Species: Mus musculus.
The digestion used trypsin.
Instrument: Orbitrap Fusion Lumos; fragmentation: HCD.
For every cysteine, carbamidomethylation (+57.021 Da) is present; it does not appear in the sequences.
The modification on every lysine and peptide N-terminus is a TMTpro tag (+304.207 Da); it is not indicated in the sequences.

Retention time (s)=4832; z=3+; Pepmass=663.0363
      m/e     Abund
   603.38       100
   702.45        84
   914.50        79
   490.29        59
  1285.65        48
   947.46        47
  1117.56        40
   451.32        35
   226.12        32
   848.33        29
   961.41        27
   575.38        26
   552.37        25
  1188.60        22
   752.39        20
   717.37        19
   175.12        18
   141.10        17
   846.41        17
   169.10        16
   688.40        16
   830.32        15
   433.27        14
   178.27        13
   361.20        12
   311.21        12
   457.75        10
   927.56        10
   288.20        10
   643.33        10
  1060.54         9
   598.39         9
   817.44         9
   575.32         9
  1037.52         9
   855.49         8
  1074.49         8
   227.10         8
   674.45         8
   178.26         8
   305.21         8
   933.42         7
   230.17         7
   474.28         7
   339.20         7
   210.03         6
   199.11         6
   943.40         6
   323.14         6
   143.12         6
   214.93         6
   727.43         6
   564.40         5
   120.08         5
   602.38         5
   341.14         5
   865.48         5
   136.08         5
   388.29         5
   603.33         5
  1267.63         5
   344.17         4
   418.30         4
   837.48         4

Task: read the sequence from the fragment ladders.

From precursor m/z 663.0363 and charge 3+, the neutral mass comes to 1986.087 Da.

y series (read from the C-terminus; start 19.018, water plus a proton):
y1 175.12: +156.10 = R
y2 361.20: +186.08 = W
y3 474.28: +113.08 = L/I
y4 603.33: +129.05 = E
y5 717.37: +114.04 = N
y6 846.41: +129.04 = E
y7 947.46: +101.05 = T
y8 1060.54: +113.08 = L/I
y9 1117.56: +57.02 = G
y10 1188.60: +71.04 = A
y11 1285.65: +97.05 = P
The whole peptide (MH+) lies 701.44 above the last y ion, matching an unread stretch

b ladder from the N-terminus, baseline proton = 1.007:
b1 433.27: +432.26 = Q with the terminal +304.21
b2 490.29: +57.02 = G
b3 603.38: +113.09 = L/I
b4 702.45: +99.07 = V
b? 927.56: +225.11 = perhaps P + Q (order unknown)

It matches QGIVPAGLTENELWR, which is 1986.086 Da by calculation. The masses do not tell L from I, so that choice is not read from the ladders.

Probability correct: 99%
Fragment annotation:
m/z 141.10: int(PA-CO)
m/z 169.10: int(PA)
m/z 175.12: y1
m/z 226.12: int(PAG)
m/z 305.21: whole tag
m/z 339.20: int(PAGL)
m/z 344.17: y2-NH3
m/z 361.20: y2
m/z 433.27: b1
m/z 474.28: y3
m/z 490.29: b2
m/z 575.38: a3
m/z 603.33: y4
m/z 603.38: b3
m/z 643.33: y11(2+)
m/z 674.45: a4
m/z 702.45: b4
m/z 717.37: y5
m/z 846.41: y6
m/z 927.56: b7
m/z 947.46: y7
m/z 1060.54: y8
m/z 1117.56: y9
m/z 1188.60: y10
m/z 1267.63: y11-H2O
m/z 1285.65: y11